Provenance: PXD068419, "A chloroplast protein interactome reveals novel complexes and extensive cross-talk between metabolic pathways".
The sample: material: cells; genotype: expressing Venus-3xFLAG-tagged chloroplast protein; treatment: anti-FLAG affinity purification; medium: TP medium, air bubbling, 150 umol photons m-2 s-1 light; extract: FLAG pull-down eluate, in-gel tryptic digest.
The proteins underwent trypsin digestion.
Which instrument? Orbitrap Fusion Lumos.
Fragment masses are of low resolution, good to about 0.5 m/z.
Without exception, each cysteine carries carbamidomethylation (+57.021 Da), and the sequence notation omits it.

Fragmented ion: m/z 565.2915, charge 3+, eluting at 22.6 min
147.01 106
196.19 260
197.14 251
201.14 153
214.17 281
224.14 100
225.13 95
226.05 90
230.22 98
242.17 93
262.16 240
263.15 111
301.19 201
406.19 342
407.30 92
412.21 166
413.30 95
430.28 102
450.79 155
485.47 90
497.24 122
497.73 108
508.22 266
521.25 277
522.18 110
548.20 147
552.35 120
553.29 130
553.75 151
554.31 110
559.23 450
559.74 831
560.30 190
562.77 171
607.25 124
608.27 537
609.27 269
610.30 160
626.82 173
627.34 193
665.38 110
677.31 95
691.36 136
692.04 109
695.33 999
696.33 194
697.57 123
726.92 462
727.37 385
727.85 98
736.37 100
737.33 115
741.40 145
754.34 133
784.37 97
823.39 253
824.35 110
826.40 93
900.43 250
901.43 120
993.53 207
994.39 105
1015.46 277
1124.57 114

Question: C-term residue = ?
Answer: The residue is arginine (R).

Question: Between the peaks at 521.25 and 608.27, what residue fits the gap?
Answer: The two peaks differ by 87.02; this matches serine (S), residue mass 87.03.

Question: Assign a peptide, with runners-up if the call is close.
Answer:
1. QLAEKMGIKSSDSSGR	0.99

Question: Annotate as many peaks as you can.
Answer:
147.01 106 none
196.19 260 none
197.14 251 none
201.14 153 none
214.17 281 a2 or y2-H2O
224.14 100 b2-H2O
225.13 95 none
226.05 90 none
230.22 98 none
242.17 93 b2
262.16 240 none
263.15 111 none
301.19 201 y3-H2O
406.19 342 y4
407.30 92 y4 isotope
412.21 166 y8++
413.30 95 none
430.28 102 none
450.79 155 none
485.47 90 none
497.24 122 y10++
497.73 108 none
508.22 266 none
521.25 277 y5
522.18 110 y5 isotope
548.20 147 none
552.35 120 b5-H2O
553.29 130 b5-NH3
553.75 151 none
554.31 110 none
559.23 450 p-H2O+++
559.74 831 none
560.30 190 none
562.77 171 y11++
607.25 124 none
608.27 537 y6
609.27 269 y6 isotope
610.30 160 none
626.82 173 y12++
627.34 193 none
665.38 110 none
677.31 95 y7-H2O
691.36 136 y13++
692.04 109 none
695.33 999 y7
696.33 194 y7 isotope
697.57 123 none
726.92 462 y14++
727.37 385 none
727.85 98 none
736.37 100 none
737.33 115 none
741.40 145 b7-NH3
754.34 133 none
784.37 97 none
823.39 253 y8
824.35 110 y8 isotope
826.40 93 none
900.43 250 none
901.43 120 none
993.53 207 y10
994.39 105 y10 isotope
1015.46 277 none
1124.57 114 y11

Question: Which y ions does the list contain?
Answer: y4, y5, y6, y7, y8, y10, y11, y12, y13 and y14.

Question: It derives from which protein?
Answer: Ocp3 (OCP3, B0F9V8), residues 421 to 436.

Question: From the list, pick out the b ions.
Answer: b2.

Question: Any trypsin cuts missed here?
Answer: Cleavage did not occur after K5 and K9; the total is 2.